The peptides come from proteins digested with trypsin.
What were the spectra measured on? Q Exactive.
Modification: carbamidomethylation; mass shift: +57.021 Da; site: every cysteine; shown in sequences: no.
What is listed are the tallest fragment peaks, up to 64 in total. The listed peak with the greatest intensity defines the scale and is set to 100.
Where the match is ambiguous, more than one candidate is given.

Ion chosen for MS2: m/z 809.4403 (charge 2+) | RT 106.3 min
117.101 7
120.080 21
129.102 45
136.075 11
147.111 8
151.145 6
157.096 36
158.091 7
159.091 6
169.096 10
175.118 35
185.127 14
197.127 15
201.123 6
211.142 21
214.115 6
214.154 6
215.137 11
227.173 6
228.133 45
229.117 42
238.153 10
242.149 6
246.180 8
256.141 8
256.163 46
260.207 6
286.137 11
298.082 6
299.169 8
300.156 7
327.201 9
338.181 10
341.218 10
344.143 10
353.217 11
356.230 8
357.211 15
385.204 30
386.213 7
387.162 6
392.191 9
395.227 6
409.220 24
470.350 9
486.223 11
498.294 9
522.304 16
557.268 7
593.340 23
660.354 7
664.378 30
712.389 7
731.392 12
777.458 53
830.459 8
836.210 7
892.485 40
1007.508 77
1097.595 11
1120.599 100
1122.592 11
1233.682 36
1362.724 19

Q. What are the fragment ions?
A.
1120.599  y10
1007.508  y9
777.458  y7
256.163  b3
129.102  a2
229.117  internal VQ[+0.9840]
892.485  y8
1233.682  y11
157.096  b2
175.118  y1
385.204  b4
664.378  y6
409.220  y3
593.340  y5
1362.724  y12
522.304  y4
357.211  a4
185.127  internal LA
731.392  y13(2+)
136.075  imm(Y)
344.143  internal LDD
238.153  b3-H2O
338.181  y2
392.191  y3-NH3
498.294  b5
327.201  internal AALA
158.091  y1-NH3
300.156  internal DLA
227.173  internal IL
201.123  internal VQ[+0.9840]-CO

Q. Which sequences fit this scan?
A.
1. GVVQ[+0.9840]ILDDLAALAYR - 0.99

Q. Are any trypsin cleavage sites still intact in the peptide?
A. Zero.

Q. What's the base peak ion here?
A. m/z 1120.599 is labelled y10, which refers to the last 10 residues (LDDLAALAYR), charge 1+.

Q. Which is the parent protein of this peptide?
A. Viral histone-like protein (hupB, A0A0K2GIF8), residues 24 to 38.